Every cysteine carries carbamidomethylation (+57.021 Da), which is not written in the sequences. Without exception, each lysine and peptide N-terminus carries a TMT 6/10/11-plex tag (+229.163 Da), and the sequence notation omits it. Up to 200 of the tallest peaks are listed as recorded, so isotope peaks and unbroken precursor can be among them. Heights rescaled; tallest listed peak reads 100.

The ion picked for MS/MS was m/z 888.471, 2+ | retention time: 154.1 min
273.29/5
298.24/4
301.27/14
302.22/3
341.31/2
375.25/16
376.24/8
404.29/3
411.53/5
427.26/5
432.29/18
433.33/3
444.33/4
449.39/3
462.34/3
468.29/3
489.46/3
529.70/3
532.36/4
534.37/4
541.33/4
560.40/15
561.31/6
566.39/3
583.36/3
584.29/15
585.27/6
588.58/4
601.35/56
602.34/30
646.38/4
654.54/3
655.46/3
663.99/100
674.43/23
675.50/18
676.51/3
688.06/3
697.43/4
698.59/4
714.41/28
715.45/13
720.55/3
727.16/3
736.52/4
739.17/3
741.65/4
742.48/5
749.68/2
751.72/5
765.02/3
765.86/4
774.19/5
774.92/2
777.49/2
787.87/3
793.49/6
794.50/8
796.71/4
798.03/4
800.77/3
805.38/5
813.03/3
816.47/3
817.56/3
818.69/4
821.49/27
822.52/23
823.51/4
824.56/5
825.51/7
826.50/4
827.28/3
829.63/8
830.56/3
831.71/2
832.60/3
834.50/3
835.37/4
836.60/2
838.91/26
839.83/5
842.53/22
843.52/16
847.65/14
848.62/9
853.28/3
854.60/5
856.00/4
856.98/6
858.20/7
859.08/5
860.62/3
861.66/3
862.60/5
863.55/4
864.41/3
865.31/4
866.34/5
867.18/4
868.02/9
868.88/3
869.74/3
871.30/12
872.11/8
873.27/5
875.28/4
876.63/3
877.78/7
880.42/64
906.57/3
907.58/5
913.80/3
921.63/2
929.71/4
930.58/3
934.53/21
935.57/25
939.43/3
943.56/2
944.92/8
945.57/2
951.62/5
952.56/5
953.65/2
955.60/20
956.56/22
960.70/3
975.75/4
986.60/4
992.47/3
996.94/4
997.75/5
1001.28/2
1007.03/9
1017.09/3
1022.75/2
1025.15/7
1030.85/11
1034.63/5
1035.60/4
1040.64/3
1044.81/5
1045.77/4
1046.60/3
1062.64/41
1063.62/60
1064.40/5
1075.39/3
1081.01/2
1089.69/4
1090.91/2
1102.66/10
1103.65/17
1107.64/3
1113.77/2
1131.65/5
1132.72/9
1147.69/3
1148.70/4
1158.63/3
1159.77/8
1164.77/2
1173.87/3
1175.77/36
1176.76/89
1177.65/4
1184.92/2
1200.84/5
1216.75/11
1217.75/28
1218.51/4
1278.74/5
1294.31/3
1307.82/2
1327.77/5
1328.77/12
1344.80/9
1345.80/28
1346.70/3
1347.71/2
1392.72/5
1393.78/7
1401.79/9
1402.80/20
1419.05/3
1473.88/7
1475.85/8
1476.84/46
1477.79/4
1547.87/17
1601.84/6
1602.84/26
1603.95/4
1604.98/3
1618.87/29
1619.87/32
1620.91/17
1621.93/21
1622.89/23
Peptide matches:
1) AMQNFLQLPEAER | secure
Mods: only the fixed ones | Molecular formula: C75[13C]4H127N20[15N]O23S | Explained intensity: 34% | Cleavages seen: 10 of 12 | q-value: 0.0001 | Protein's organism: Homo sapiens | Order not shown by the fragments: P9-E10, A11-E12
Annotation: y11-18^2 663.99, p-17^2 880.42, y5 601.35, b7 1062.64, b8 1175.77, y6 714.41, b5 821.49, b4 674.43, y7 842.53, b6 934.53, y8 955.60, b2 432.29, y3 375.25, y5-17 584.29, b3 560.40, b1 301.27, y6 isotope 715.45, y10 1216.75, y9 1102.66, y11 1344.80, b10 1401.79, y12 1475.85, y7-17 825.51, y5-17 isotope 585.27, b3 isotope 561.31, a5 793.49, b12 1601.84, a1 273.29, y11-17 1327.77, y6-17 697.43, a3 532.36, y7-17 isotope 826.50, a4 646.38, b2 isotope 433.33, a2 404.29, y5-18 583.36

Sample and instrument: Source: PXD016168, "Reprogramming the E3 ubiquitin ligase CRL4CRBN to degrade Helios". The sample material stems from Homo sapiens. Recorded for this sample: run type: fraction series; strain: Jurkat; material: cells; health: T-cell acute lymphoblastic leukemia cell line; time: 4 hours; tmt channels: vehicle (DMSO) x3, ALV1 1 µM, ALV2 1 µM; fraction: 19. The protease here was trypsin. MS2 spectra: CID, acquired on Orbitrap Fusion Lumos. The fragment scans are low resolution (about ±0.5 m/z).